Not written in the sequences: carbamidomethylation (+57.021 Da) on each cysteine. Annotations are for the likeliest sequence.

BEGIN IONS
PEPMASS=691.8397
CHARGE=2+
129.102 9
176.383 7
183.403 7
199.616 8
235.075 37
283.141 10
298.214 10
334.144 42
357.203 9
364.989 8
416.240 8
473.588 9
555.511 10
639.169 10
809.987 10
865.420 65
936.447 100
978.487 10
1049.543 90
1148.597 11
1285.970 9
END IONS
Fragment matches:
y7+: 865.420
y8+: 936.447
y9+: 1049.543
y10+: 1148.597
b2+: 235.075
b3+: 334.144
Proposed peptides:
1. M[Oxidation]SVIAGYQVNER - probable
Elemental formula: C58H95N17O20S | Calculated monoisotopic mass: 1381.6660 Da | Error: -0.8 ppm | Cleavages seen: 4 of 11 | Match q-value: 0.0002 | Stretches of unproven order: M1-S2, G6-R12

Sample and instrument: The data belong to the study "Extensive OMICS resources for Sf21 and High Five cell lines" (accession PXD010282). Species in the dataset: Spodoptera frugiperda and Trichoplusia ni. Digested with trypsin. Note that fragments of known charge are reported as if singly charged.